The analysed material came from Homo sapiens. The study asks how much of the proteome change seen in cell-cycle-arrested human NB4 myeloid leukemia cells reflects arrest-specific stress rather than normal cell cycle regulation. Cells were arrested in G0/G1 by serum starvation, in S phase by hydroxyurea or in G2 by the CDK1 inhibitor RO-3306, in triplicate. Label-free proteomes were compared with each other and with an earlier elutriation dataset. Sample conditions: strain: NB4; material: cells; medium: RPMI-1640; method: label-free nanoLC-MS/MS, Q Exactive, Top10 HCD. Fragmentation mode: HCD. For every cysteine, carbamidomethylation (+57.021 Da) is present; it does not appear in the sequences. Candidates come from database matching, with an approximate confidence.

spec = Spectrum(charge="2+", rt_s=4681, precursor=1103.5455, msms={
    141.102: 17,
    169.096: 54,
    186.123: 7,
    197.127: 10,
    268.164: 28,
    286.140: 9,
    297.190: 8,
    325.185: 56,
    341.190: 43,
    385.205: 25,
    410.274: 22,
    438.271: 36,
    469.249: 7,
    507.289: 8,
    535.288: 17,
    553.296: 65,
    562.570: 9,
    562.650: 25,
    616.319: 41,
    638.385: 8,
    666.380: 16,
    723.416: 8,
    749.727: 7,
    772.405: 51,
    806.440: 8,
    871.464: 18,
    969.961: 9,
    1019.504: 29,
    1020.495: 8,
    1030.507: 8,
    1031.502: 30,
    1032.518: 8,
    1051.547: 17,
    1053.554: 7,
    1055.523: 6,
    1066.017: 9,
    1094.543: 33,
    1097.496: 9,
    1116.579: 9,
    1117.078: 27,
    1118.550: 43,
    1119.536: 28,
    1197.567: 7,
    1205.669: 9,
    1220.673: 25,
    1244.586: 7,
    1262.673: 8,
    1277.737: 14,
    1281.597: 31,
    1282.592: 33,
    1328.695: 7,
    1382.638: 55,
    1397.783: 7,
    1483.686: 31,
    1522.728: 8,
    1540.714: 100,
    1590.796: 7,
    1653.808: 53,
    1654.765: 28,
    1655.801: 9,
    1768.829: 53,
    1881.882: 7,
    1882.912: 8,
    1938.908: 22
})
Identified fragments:
  141.102 a2
  169.096 b2
  186.123 y2-H2O
  268.164 b3
  286.140 int. GID
  297.190 a4
  325.185 b4
  341.190 y3
  385.205 int. VGID
  410.274 a5
  438.271 b5
  469.249 y4
  535.288 b6-H2O
  553.296 b6
  616.319 y5
  638.385 a7
  666.380 b7
  723.416 b8
  772.405 y7
  806.440 b9-H2O
  871.464 y8
  969.961 y18(2+)
  1019.504 y19(2+)
  1030.507 b20(2+)
  1031.502 y9
  1094.543 precursor-H2O(2+)
  1118.550 y10
  1281.597 y11
  1282.592 y11+i
  1382.638 y12
  1483.686 y13
  1522.728 y14-H2O
  1540.714 y14
  1590.796 b16
  1653.808 y15
  1768.829 y16
  1881.882 y17
  1938.908 y18
Best match: PAVGIDLGTTYSCVGVFQHGK, probability 0.99
Mods: only the fixed ones
Chemical formula: C98H152N26O30S
Calculated monoisotopic mass: 2205.0888 Da
Mass error: -5.6 ppm
Share of listed intensity explained: 78%
Bond coverage: 17 of 20
Organism: Homo sapiens